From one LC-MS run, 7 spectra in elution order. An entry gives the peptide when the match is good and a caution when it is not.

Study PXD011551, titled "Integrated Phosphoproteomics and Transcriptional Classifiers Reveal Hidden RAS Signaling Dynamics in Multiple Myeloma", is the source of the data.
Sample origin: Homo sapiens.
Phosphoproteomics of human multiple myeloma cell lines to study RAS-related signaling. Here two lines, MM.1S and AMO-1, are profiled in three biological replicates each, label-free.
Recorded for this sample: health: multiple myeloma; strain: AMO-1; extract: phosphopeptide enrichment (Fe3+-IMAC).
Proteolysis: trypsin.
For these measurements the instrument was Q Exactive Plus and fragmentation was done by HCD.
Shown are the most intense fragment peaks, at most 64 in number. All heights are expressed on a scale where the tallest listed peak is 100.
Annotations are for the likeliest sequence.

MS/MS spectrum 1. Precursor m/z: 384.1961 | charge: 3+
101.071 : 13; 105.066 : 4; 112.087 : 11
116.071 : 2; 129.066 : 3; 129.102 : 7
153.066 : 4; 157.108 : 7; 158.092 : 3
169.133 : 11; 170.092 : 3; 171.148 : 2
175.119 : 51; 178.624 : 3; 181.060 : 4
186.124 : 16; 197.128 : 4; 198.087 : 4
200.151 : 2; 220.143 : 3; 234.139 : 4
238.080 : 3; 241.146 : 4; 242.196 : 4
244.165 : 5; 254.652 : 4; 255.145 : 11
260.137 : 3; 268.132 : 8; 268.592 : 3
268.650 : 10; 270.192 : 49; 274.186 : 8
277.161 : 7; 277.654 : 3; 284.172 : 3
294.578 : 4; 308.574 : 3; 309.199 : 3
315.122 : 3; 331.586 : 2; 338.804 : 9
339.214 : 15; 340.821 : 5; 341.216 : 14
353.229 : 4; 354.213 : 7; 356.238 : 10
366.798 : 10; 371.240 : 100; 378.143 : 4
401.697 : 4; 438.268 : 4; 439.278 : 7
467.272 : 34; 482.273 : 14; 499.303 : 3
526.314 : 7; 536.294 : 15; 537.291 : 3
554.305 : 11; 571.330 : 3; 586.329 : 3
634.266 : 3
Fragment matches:
| m/z | ion |
|---|---|
| 101.07 | Q immonium |
| 112.09 | R-NH3 immonium |
| 157.11 | y1-H2O |
| 158.09 | y1-NH3 |
| 169.13 | internal PV-CO |
| 175.12 | y1 |
| 186.12 | y3 2+ |
| 197.13 | internal PV |
| 234.14 | b4-H3PO4 2+ |
| 242.20 | a2 |
| 270.19 | b2 |
| 274.19 | y2 |
| 277.65 | b5-H3PO4 2+ |
| 339.21 | b3-H3PO4 |
| 353.23 | y3-H2O |
| 354.21 | y3-NH3 |
| 371.24 | y3 |
| 467.27 | b4-H3PO4 |
| 482.27 | y4-NH3 |
| 499.30 | y4 |
| 554.31 | b5-H3PO4 |
| 586.33 | y5 |
| 634.27 | b5-H2O |
Top candidate: RIS[Phospho]QSQPVR
Reliability: 0.99
Modified residues: phosphorylation on S3; Monoisotopic mass: 1149.5656 Da; Protein: E3 ubiquitin-protein ligase UBR5 (UBR5, O95071); Organism: Homo sapiens

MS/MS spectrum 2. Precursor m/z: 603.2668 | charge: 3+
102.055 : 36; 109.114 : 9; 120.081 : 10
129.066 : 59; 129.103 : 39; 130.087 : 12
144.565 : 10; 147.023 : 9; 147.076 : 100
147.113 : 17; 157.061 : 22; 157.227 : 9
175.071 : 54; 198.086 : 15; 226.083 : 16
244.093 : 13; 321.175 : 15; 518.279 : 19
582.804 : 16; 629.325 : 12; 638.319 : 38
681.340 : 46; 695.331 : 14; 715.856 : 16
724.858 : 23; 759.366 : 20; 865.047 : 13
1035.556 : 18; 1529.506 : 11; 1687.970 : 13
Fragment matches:
| m/z | ion |
|---|---|
| 102.06 | E immonium |
| 120.08 | F immonium |
| 129.10 | y1-H2O |
| 130.09 | y1-NH3 |
| 147.08 | a2 |
| 147.11 | y1 |
| 157.06 | b2-H2O |
| 175.07 | b2 |
| 244.09 | b3-H2O |
| 321.18 | y3 |
| 518.28 | y9 2+ |
| 582.80 | y10 2+ |
| 638.32 | y11-NH3 2+ |
| 681.34 | y12-H3PO4 2+ |
| 724.86 | y13-H3PO4 2+ |
| 1035.56 | y9 |
Top candidate: SSSSS[Phospho]QESLNRPFSSK
Reliability: 0.85
Modified residues: phosphorylation on S5; Monoisotopic mass: 1806.7785 Da; Protein: CLIP-associating protein 2 (CLASP2, O75122); Organism: Homo sapiens

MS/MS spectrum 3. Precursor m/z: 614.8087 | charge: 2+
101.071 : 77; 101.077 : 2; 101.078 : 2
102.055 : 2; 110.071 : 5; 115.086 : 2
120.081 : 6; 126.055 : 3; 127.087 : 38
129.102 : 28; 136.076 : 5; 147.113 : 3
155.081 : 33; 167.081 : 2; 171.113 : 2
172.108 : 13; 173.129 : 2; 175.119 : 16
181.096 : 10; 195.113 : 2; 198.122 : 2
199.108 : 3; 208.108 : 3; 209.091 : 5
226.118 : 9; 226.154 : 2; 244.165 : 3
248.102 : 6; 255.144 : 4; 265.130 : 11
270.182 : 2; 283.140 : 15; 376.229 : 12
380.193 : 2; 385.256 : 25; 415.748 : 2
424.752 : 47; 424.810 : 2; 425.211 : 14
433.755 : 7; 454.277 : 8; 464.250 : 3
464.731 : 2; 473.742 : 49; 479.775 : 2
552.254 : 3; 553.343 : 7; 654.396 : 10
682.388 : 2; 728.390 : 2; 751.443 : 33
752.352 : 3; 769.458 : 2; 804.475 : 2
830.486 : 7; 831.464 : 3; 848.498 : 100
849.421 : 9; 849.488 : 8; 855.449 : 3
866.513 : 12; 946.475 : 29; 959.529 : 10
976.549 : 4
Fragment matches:
| m/z | ion |
|---|---|
| 101.07 | Q immonium |
| 127.09 | a2 |
| 155.08 | b2 |
| 171.11 | internal PT-CO |
| 175.12 | y1 |
| 181.10 | internal PT-H2O |
| 195.11 | internal PP |
| 198.12 | internal PQ-CO |
| 199.11 | internal PT |
| 226.12 | internal PQ |
| 255.14 | a3 |
| 265.13 | b3-H2O |
| 283.14 | b3 |
| 376.23 | y7-H3PO4 2+ |
| 380.19 | b4 |
| 385.26 | y3 |
| 424.75 | y8-H3PO4 2+ |
| 425.21 | y7 2+ |
| 454.28 | y4-H3PO4 |
| 464.73 | y8-H2O 2+ |
| 473.74 | y8 2+ |
| 552.25 | y4 |
| 553.34 | y5-H3PO4 |
| 654.40 | y6-H3PO4 |
| 751.44 | y7-H3PO4 |
| 848.50 | y8-H3PO4 |
| 849.42 | y7 |
| 946.48 | y8 |
| 976.55 | y9-H3PO4 |
Top candidate: GPQPPTVS[Phospho]PIR
Reliability: 0.99
Modified residues: phosphorylation on S8; Monoisotopic mass: 1227.6013 Da; Protein: 28S rRNA (cytosine(4447)-C(5))-methyltransferase (NOP2, P46087); Organism: Homo sapiens

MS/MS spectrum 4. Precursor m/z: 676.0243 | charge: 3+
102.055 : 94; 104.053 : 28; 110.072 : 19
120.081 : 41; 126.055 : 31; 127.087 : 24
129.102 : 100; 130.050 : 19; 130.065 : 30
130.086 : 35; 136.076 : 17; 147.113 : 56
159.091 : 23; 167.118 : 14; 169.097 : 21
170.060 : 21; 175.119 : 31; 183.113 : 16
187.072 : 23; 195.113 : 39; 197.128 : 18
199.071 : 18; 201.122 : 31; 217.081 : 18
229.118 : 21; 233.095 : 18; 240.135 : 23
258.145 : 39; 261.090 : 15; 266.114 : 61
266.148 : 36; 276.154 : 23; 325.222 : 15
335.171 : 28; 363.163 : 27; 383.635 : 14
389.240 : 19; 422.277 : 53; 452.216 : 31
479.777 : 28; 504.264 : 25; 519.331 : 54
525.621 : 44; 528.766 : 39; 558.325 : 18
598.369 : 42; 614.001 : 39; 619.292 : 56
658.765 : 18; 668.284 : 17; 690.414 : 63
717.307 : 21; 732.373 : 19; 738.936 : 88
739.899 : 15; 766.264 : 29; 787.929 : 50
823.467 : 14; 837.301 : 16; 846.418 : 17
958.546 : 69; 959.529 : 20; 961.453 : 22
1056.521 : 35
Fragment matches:
| m/z | ion |
|---|---|
| 102.06 | a1 |
| 175.12 | y1 |
| 187.07 | b2 |
| 266.11 | b3-H2O |
| 325.22 | internal PVK |
| 363.16 | b4-H2O |
| 422.28 | internal PPVK |
| 452.22 | b5 |
| 479.78 | y9-H3PO4 2+ |
| 519.33 | internal PPPVK |
| 528.77 | y9 2+ |
| 598.37 | y5 |
| 614.00 | y17 3+ |
| 690.41 | y13-H3PO4 2+ |
| 738.94 | y14-H3PO4 2+ |
| 787.93 | y14 2+ |
| 958.55 | y9-H3PO4 |
| 1056.52 | y9 |
Top candidate: EGPPAPPPVKPPPS[Phospho]PVNIR
Reliability: 0.90
Modified residues: phosphorylation on S14; Monoisotopic mass: 2025.0449 Da; Protein: WAS/WASL-interacting protein family member 2 (WIPF2, Q8TF74); Organism: Homo sapiens

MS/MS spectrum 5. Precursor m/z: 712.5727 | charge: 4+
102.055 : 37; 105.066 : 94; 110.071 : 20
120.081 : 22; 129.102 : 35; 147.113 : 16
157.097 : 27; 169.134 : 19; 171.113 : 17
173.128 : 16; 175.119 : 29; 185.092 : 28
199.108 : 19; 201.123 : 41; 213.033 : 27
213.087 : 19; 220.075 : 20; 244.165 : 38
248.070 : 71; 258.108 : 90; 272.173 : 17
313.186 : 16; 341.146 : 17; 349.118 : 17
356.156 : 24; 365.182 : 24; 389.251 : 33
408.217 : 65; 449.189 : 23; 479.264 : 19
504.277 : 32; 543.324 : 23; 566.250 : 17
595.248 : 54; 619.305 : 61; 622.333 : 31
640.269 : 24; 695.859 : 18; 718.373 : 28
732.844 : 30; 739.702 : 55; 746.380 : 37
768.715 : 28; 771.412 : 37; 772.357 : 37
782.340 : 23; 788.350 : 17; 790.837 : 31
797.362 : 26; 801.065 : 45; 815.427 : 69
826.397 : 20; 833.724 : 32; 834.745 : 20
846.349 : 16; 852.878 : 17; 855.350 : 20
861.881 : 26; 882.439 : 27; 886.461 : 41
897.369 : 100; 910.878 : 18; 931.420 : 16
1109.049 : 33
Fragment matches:
| m/z | ion |
|---|---|
| 102.06 | E immonium |
| 110.07 | H immonium |
| 175.12 | y1 |
| 220.08 | a2 |
| 248.07 | b2 |
| 341.15 | internal PDQ |
| 349.12 | b3 |
| 389.25 | y3 |
| 408.22 | y7 2+ |
| 504.28 | y4 |
| 619.31 | y5 |
| 718.37 | y6 |
| 772.36 | y20 3+ |
| 815.43 | y7 |
| 833.72 | y22 3+ |
| 882.44 | y16-H3PO4 2+ |
| 886.46 | y8 |
| 931.42 | y16 2+ |
| 1109.05 | y20-H3PO4 2+ |
Top candidate: SC[Carbamidomethyl]TPSPDQISHRAS[Phospho]LEDAPVDDLTR
Reliability: 0.60
Lower-ranked matches: SC[Carbamidomethyl]TPSPDQIS[Phospho]HRASLEDAPVDDLTR, probability 0.30
Positional isomers that this scan does not fully resolve.
Protein: Zinc finger CCCH-type antiviral protein 1 (ZC3HAV1, Q7Z2W4); Organism: Homo sapiens

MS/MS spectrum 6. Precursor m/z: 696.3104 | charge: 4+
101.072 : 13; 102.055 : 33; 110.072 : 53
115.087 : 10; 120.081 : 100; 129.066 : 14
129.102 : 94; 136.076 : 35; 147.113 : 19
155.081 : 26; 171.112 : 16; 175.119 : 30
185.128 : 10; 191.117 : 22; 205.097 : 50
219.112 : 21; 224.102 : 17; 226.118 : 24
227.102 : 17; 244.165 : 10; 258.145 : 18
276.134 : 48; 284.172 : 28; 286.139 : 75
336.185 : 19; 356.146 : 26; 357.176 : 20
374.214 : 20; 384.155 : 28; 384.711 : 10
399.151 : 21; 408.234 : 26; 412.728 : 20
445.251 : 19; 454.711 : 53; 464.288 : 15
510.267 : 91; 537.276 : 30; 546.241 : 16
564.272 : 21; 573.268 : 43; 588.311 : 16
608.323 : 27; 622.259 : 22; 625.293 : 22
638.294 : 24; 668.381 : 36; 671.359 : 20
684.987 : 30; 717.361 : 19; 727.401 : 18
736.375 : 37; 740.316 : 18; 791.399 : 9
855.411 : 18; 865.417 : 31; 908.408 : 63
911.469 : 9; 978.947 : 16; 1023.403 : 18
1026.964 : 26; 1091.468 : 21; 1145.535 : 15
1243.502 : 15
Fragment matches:
| m/z | ion |
|---|---|
| 102.06 | E immonium |
| 110.07 | H immonium |
| 120.08 | F immonium |
| 129.10 | y1-H2O |
| 147.11 | y1 |
| 226.12 | internal GAP |
| 258.15 | a3 |
| 276.13 | internal AFG |
| 284.17 | y2 |
| 286.14 | b3 |
| 357.18 | b4 |
| 399.15 | internal DDPA |
| 408.23 | internal PGPR |
| 454.71 | y8 2+ |
| 510.27 | y4 |
| 608.32 | b13-H2O 2+ |
| 625.29 | y5 |
| 740.32 | y6 |
| 865.42 | b10-H2O |
| 908.41 | y8 |
| 1026.96 | y19-H3PO4 2+ |
Top candidate: GDLAFGAPGPRPPS[Phospho]PFDDPADDPEHK
Reliability: 0.90
Modified residues: phosphorylation on S14; Monoisotopic mass: 2781.2072 Da; Protein: Mediator of RNA polymerase II transcription subunit 12 (MED12, Q93074); Organism: Homo sapiens

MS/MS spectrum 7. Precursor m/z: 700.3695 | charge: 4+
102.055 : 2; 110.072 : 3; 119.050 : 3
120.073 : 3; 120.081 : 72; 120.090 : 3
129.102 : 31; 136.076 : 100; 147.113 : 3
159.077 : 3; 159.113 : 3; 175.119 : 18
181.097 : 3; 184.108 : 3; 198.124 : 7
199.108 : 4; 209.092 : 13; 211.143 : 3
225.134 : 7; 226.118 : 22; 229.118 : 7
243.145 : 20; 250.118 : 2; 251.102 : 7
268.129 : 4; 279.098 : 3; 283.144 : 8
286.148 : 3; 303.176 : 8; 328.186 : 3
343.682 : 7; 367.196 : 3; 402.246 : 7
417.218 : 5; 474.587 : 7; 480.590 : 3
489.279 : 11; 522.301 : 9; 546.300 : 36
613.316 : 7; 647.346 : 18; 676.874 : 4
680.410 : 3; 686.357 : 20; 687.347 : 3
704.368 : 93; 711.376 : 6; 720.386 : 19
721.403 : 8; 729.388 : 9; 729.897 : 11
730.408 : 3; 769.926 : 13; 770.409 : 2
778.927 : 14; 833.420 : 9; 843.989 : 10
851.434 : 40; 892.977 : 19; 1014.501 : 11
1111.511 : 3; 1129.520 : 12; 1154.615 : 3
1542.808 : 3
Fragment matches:
| m/z | ion |
|---|---|
| 120.08 | F immonium |
| 136.08 | Y immonium |
| 159.08 | internal GT |
| 175.12 | y1 |
| 181.10 | internal TP-H2O |
| 199.11 | internal TP |
| 211.14 | internal PL |
| 225.13 | b2-H2O |
| 226.12 | b2-NH3 |
| 229.12 | internal LD |
| 243.15 | b2 |
| 251.10 | internal DY-CO |
| 279.10 | internal DY |
| 286.15 | y2-NH3 |
| 303.18 | y2 |
| 328.19 | internal VLD |
| 343.68 | y7-H2O 2+ |
| 402.25 | y3 |
| 417.22 | y8-H2O 2+ |
| 489.28 | y4 |
| 522.30 | b5-H3PO4 |
| 546.30 | y5 |
| 613.32 | internal PTSVLD |
| 647.35 | y6 |
| 676.87 | b12-H2O 2+ |
| 680.41 | b13-H3PO4 2+ |
| 686.36 | y7-H2O |
| 687.35 | y7-NH3 |
| 704.37 | y7 |
| 720.39 | b13-H2O 2+ |
| 729.39 | b13 2+ |
| 769.93 | b14-H2O 2+ |
| 770.41 | b14-NH3 2+ |
| 778.93 | b14 2+ |
| 833.42 | y8-H2O |
| 843.99 | b16-H3PO4 2+ |
| 851.43 | y8 |
| 892.98 | b16 2+ |
| 1014.50 | y9 |
| 1111.51 | y10-H2O |
| 1129.52 | y10 |
| 1154.62 | b10-H2O |
Top candidate: NKPLS[Phospho]PIKLTPTSVLDYFGTGSVQR
Reliability: 0.80
Lower-ranked matches: NKPLSPIKLT[Phospho]PTSVLDYFGTGSVQR, probability 0.20
Positional isomers that this scan does not fully resolve.
Protein: Replication factor C subunit 1 (RFC1, P35251); Organism: Homo sapiens